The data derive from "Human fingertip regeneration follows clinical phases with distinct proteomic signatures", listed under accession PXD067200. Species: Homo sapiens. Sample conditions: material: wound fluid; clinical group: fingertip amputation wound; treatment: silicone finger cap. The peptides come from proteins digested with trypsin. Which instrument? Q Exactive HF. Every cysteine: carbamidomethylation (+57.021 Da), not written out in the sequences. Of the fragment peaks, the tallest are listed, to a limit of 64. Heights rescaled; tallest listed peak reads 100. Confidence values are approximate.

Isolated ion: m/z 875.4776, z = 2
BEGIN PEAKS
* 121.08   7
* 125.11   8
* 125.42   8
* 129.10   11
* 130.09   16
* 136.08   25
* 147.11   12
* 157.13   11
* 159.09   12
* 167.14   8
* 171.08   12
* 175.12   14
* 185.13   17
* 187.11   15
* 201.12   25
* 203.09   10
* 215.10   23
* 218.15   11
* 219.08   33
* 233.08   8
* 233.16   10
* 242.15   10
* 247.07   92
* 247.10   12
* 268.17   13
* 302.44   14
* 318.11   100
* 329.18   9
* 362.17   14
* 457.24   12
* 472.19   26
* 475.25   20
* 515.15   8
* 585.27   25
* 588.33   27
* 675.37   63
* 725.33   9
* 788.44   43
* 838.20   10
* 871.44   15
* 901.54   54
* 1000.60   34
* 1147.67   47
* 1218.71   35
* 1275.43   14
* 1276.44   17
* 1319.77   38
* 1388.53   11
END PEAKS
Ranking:
  DMALTAFVLISLQEAK | 0.99
Theoretical neutral mass: 1748.9383 Da | Intensity explained: 71% | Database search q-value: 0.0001 | Source protein: Complement C3 (C3, P01024) | Residues: 1140-1155 | Protein's organism: Homo sapiens | Observed mass: 1748.941 Da | Order not shown by the fragments: D1-M2, Q13-E14
Peak labels: 147.11 y1, 218.15 y2, 475.25 y4, 588.33 y5, 675.37 y6, 788.44 y7, 901.54 y8, 1000.60 y9, 1147.67 y10, 1218.71 y11, 1319.77 y12, 247.07 b2, 318.11 b3, 129.10 y1-H2O, 130.09 y1-NH3, 201.12 y2-NH3, 329.18 y3-H2O, 457.24 y4-H2O, 585.27 b6-H2O, 219.08 a2, 157.13 AL-CO internal, 185.13 AL internal, 203.09 MA internal, 242.15 LQ internal